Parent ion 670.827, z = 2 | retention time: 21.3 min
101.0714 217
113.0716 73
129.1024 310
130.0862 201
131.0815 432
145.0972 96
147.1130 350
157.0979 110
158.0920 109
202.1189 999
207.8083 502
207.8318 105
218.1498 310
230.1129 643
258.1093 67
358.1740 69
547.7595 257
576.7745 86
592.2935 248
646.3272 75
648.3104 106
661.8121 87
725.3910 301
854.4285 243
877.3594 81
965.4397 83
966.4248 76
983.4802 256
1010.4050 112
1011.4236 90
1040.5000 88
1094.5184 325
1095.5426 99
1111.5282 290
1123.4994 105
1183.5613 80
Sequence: (+57.02)-TAQEEHEQLAK [toss-up, 40%]
Assignments: a_2 (202.12); b_2 (230.11); a_1 (131.08); y_1 (147.11); y_9-NH3 (1094.52); y_1-H2O (129.10); y_2 (218.15); y_6 (725.39); y_9 (1111.53); y_9-NH3^2 (547.76); y_8 (983.48); y_7 (854.43); immonium Q (101.07); y_1-NH3 (130.09); b_8 (1010.41); b_9 (1123.50); parent-H2O^2 (661.81); b_3 (358.17); internal QE (258.11)

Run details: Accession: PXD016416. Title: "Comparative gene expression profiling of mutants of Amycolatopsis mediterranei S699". organism=Amycolatopsis mediterranei S699. Experimental condition: material: cells. The peptides result from digestion with trypsin. Note that the instrument was Q Exactive.